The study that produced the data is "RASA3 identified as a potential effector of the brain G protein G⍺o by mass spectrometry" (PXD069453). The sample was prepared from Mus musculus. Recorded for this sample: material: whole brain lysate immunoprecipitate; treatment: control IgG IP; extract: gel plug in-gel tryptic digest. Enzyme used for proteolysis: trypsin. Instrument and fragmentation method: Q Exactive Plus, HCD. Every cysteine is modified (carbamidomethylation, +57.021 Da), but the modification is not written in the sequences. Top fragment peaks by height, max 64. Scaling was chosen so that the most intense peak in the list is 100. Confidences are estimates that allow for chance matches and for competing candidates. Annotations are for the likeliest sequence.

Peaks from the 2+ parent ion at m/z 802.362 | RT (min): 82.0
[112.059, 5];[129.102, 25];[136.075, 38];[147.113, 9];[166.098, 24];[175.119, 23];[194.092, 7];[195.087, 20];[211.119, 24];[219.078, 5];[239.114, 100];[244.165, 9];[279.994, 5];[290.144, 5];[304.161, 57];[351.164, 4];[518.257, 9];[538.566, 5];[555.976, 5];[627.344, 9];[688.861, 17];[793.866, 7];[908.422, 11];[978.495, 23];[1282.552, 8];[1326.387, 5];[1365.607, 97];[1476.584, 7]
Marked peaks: 175.119 (y1); 304.161 (y2); 518.257 (y4); 1365.607 (y11); 239.114 (b2); 1282.552 (b11-H2O); 211.119 (a2)
Candidates:
#1 HTPSCLFQDVDER: probable, 90%
PTMs: only the fixed ones
Theoretical neutral mass: 1602.7097 Da
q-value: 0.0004